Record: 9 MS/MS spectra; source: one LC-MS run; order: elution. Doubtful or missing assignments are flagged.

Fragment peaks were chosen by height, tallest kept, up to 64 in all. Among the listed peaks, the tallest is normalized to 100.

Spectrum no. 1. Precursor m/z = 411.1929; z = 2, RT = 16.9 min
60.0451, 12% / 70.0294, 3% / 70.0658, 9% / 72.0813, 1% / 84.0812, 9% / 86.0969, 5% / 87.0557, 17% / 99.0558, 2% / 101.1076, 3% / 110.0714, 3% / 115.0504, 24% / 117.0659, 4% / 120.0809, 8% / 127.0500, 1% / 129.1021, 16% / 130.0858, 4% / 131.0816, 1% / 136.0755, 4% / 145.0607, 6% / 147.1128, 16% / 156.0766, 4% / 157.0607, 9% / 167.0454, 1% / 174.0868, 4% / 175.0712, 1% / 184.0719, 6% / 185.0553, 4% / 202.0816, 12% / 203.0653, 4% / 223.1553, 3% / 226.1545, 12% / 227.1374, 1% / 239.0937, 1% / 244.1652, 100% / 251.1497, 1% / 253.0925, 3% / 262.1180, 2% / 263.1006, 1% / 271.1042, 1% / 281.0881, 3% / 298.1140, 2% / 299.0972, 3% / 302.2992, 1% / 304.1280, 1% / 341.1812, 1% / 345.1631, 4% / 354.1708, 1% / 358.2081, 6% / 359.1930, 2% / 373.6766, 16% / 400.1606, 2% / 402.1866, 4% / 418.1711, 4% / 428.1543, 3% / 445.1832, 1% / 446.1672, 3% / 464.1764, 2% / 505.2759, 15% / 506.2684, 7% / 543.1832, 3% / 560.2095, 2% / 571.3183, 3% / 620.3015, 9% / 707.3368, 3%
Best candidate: GGSDFNPK
How sure: 75%
Lower-ranked matches: GGSNFDPK, 10%
Different peptides fit this precursor.
Precursor neutral mass: 820.371 Da
Labelled peaks (best match): 60.05 S immonium, 70.07 P immonium, 84.08 K-NH3 immonium, 87.06 a2, 101.11 K immonium, 115.05 b2, 117.07 GS-CO internal, 120.08 F immonium, 127.05 GS-H2O internal, 129.10 y1-H2O, 130.09 y1-NH3, 145.06 GS internal, 147.11 y1, 174.09 a3, 175.07 SD-CO internal, 184.07 b3-H2O, 185.06 SD-H2O internal, 202.08 b3, 203.07 SD internal, 226.15 y2-H2O, 227.14 y2-NH3, 244.17 y2, 262.12 FN internal, 263.10 DF internal, 299.10 b4-H2O, 341.18 y3-NH3, 345.16 y6-H2O^2+, 354.17 y6^2+, 358.21 y3, 373.68 y7-H2O^2+, 402.19 precursor-H2O^2+, 446.17 b5-H2O, 464.18 b5, 505.28 y4, 560.21 b6-H2O, 620.30 y5, 707.34 y6

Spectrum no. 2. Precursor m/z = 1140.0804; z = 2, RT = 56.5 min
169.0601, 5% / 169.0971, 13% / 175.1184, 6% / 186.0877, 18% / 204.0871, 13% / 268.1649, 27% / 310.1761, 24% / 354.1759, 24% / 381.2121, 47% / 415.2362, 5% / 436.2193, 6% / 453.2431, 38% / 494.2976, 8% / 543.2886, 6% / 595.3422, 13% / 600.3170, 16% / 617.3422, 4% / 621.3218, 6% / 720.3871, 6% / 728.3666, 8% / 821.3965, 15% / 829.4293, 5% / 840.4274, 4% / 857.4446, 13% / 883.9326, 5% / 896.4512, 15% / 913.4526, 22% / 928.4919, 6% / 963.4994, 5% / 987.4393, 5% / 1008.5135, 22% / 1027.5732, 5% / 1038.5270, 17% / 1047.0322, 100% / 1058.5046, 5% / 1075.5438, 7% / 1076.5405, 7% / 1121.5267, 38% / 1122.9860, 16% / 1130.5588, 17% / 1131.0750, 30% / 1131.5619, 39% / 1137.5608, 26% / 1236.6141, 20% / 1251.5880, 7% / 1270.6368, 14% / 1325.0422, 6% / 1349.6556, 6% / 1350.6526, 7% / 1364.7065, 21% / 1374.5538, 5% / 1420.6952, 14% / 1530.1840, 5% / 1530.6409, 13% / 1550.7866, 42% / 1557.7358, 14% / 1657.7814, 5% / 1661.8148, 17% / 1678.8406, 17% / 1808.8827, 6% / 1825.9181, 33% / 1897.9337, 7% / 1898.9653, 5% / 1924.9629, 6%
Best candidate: TYLKDVHAVNVTDNQSSVMR with an M+2 precursor
How sure: 85%
Theoretical neutral mass: 2276.1219 Da | Precursor neutral mass: 2278.146 Da (M+2 peak)
Labelled peaks: 175.12 y1, 621.32 b5, 720.39 b6, 821.40 y7, 840.43 b7-NH3, 857.44 b7, 928.49 b8, 1027.57 b9, 1130.56 precursor-NH3^2+, 1349.66 y12, 1350.65 y12 13C, 1420.70 y13, 1557.74 y14

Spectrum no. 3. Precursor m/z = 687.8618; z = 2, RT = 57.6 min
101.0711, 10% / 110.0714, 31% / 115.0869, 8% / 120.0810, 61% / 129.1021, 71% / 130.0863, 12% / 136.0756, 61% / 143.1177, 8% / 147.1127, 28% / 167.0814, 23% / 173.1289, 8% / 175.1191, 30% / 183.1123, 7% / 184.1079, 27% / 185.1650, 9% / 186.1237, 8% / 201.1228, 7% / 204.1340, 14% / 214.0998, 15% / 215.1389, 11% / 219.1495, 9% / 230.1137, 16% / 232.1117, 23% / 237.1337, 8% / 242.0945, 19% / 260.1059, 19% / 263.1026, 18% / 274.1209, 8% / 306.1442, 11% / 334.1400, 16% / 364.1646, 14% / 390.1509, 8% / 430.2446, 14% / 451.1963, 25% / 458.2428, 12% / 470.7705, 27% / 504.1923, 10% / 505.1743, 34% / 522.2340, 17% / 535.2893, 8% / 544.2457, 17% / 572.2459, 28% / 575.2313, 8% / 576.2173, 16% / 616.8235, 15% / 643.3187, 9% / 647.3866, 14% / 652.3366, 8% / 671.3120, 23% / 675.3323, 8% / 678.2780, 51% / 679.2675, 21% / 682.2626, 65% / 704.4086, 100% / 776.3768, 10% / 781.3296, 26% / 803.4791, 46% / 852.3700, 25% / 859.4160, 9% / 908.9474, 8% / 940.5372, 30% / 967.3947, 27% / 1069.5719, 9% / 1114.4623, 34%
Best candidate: unknown
Precursor neutral mass: 1373.709 Da

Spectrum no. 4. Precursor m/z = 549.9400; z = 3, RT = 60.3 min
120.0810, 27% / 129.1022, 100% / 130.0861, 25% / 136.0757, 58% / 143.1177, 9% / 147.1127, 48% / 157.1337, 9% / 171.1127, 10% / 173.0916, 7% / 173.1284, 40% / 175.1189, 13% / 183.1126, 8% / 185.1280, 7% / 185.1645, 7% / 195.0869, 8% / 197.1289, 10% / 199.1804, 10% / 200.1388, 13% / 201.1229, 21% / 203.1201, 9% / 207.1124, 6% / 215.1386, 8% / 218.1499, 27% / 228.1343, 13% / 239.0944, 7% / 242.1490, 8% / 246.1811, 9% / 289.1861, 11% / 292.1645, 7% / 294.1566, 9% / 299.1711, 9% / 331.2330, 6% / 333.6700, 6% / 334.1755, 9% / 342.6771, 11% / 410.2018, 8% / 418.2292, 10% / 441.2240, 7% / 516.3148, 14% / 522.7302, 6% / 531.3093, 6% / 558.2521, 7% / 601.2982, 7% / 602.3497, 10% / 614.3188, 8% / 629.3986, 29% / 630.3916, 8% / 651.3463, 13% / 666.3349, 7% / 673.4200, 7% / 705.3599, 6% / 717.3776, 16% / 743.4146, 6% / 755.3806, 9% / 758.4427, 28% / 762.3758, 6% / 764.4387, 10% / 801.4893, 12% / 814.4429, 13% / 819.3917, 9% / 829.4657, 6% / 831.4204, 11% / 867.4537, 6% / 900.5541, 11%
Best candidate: HGVFKDMNDAIEAAK with an M+2 precursor
How sure: 99%
Theoretical neutral mass: 1644.7930 Da | Precursor neutral mass: 1646.798 Da (M+2 peak)
Labelled peaks: 120.08 F immonium, 129.10 y1-H2O, 130.09 y1-NH3, 147.11 y1, 195.09 b2, 200.14 y2-H2O, 201.12 y2-NH3, 218.15 y2, 289.19 y3, 294.16 b3, 333.67 b6-H2O^2+, 342.68 b6^2+, 418.23 y4, 441.22 b4, 522.73 b9^2+, 531.31 y5, 558.25 b10^2+, 602.35 y6, 666.33 b6-H2O, 717.38 y7, 831.42 y8

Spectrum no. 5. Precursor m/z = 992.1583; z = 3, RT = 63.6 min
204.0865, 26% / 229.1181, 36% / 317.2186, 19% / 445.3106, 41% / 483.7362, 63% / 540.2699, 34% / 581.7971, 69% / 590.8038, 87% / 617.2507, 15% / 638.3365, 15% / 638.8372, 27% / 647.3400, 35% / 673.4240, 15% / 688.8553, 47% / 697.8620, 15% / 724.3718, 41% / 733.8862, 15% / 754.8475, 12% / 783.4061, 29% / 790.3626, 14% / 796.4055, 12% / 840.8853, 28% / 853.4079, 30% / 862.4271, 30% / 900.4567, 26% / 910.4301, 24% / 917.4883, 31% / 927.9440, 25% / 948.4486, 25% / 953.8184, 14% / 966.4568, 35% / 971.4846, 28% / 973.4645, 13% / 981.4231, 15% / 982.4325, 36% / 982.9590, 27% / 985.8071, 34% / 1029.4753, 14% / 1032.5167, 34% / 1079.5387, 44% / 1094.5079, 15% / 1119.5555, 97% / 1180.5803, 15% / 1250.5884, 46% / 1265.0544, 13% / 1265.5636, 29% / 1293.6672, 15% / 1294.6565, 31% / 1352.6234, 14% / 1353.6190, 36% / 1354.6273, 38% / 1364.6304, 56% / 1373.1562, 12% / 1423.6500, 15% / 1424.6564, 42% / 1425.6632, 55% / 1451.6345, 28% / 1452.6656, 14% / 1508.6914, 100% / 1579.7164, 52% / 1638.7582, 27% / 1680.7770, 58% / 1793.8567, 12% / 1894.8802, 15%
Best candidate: DLGTGKEQHITITAGSNMSDDEIDKAVK with an M+1 precursor
How sure: 99%
Theoretical neutral mass: 2972.4397 Da | Precursor neutral mass: 2973.453 Da (M+1 peak)
Labelled peaks: 229.12 b2, 317.22 y3, 445.31 y4, 483.74 b9^2+, 540.27 b10^2+, 581.80 b11-H2O^2+, 590.80 b11^2+, 638.34 b12-H2O^2+, 638.84 b12-NH3^2+, 647.34 b12^2+, 673.42 y6, 688.86 b13-H2O^2+, 697.86 b13^2+, 724.37 b14-H2O^2+, 754.85 y14^2+, 790.36 y15^2+, 796.41 b16-H2O^2+, 840.89 y16^2+, 853.41 b17-H2O^2+, 862.43 b17^2+, 900.46 y8-NH3, 917.49 y8, 927.94 b18^2+, 948.45 b9-H2O, 966.46 b9, 971.48 b19^2+, 985.81 precursor-H2O^3+, 1032.52 y9, 1079.54 b10, 1119.56 y10, 1180.58 b11, 1250.59 y11, 1265.05 b24^2+, 1265.56 b24^2+ 13C, 1293.67 b12, 1364.63 y12, 1373.16 y26^2+, 1451.63 y13, 1508.69 y14, 1579.72 y15, 1680.78 y16, 1793.86 y17, 1894.88 y18

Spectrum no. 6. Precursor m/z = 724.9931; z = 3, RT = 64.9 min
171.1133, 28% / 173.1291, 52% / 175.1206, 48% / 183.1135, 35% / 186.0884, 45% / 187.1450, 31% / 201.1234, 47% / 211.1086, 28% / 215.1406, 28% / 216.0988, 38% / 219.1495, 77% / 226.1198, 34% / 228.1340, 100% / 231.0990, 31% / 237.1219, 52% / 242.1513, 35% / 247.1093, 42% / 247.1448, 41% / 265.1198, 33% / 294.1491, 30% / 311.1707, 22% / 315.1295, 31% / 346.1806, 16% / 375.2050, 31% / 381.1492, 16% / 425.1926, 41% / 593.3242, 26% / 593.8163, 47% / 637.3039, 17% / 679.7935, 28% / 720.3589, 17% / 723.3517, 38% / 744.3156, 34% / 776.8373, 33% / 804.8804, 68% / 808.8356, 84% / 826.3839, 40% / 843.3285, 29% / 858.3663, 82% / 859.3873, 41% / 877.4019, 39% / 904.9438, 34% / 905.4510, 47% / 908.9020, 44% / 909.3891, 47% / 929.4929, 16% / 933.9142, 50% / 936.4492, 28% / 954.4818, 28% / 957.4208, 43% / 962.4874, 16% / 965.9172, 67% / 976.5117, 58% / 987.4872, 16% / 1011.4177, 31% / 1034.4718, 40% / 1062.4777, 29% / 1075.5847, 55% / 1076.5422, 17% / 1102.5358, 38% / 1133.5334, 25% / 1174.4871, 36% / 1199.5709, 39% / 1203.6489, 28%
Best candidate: AGINTVEELC(+57.02)NKTSDDMM(+15.99)K with an M+1 precursor
How sure: 90%
Lower-ranked matches: AGINTVEELC(+57.02)NKTSDDM(+15.99)MK with an M+1 precursor, 5%
The site of the modification is ambiguous.
Theoretical neutral mass: 2170.9545 Da | Precursor neutral mass: 2171.957 Da (M+1 peak)
Labelled peaks (best match): 242.15 b3, 294.15 y2, 425.19 y3, 679.79 y11^2+, 744.32 y12^2+, 776.84 y13-CH4SO^2+, 808.84 y13^2+, 843.33 y7, 858.37 y14^2+, 908.90 y15^2+, 933.91 y16-CH4SO^2+, 965.92 y16^2+

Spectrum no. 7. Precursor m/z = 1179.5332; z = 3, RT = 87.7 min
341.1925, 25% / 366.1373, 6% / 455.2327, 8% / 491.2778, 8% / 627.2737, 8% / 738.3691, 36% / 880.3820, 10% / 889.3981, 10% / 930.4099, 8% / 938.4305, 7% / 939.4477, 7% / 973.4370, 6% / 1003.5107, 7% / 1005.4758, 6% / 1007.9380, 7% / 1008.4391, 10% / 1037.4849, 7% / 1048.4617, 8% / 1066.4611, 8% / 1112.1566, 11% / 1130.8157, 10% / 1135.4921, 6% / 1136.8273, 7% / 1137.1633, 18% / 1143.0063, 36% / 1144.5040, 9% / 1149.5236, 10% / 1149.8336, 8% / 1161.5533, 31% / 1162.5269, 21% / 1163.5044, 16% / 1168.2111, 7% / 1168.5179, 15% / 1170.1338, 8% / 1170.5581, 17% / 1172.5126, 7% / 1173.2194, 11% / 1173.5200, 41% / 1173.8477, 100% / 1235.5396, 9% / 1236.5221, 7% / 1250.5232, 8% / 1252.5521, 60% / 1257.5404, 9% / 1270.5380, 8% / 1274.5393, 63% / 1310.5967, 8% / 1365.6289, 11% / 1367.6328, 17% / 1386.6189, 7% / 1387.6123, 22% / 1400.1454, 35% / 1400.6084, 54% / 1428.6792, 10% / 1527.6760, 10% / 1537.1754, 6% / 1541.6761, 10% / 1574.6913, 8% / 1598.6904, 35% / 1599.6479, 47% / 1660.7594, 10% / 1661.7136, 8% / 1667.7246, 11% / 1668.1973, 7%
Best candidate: no peptide assigned
Precursor neutral mass: 3535.578 Da

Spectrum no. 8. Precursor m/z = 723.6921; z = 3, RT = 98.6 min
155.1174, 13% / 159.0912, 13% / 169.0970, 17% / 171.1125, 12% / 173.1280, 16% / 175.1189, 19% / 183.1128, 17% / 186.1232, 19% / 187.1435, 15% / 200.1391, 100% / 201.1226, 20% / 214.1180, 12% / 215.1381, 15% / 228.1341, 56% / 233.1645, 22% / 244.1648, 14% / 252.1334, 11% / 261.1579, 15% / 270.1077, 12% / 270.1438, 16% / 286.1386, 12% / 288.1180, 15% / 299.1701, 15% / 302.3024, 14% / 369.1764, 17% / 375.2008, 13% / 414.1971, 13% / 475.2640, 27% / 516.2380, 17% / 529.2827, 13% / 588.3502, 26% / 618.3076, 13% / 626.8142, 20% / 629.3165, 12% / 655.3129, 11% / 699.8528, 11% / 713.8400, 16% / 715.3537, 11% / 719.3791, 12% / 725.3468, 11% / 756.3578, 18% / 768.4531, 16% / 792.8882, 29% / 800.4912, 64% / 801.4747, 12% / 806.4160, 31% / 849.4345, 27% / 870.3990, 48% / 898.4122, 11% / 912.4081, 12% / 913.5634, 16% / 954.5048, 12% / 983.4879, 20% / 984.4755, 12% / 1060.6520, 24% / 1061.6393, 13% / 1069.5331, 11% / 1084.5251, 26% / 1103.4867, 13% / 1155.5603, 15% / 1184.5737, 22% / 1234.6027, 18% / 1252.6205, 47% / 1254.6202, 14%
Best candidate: MKDLNAASLEAAM(+15.99)SMIAGTAR with an M+1 precursor
How sure: 30%
Lower-ranked matches: MKDLNAASIEAAM(+15.99)SMIAGTAR with an M+1 precursor, 30%; M(+15.99)KDLNAASLEAAMSMIAGTAR with an M+1 precursor, 5%
Precursor neutral mass: 2168.054 Da (M+1 peak)
Labelled peaks (best match): 175.12 y1, 475.26 y5, 588.35 y6, 655.31 b6-H2O, 719.38 y7, 725.35 b14^2+, 806.42 y8, 1084.53 precursor^2+

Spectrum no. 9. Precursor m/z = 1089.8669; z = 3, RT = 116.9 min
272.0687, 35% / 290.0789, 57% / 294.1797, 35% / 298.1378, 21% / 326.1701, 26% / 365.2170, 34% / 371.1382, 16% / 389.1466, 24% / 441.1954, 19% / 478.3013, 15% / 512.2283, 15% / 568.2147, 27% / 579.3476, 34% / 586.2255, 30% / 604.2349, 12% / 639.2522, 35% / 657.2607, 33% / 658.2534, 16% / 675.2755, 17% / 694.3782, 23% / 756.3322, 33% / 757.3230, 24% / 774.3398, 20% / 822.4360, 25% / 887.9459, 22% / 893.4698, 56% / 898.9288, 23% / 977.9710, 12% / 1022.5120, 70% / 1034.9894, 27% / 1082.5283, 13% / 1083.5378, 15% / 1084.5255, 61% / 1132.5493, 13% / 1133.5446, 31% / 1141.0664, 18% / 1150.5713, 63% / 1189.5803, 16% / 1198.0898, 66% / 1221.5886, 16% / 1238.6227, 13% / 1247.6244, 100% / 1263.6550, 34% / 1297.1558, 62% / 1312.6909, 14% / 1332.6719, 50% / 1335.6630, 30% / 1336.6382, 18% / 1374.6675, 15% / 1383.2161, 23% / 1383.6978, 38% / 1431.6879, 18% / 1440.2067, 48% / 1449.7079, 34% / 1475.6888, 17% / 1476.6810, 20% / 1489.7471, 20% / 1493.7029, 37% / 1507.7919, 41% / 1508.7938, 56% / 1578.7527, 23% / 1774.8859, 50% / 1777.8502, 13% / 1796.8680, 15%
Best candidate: no reliable match
Precursor neutral mass: 3266.579 Da

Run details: Proteins were subjected to digestion with trypsin.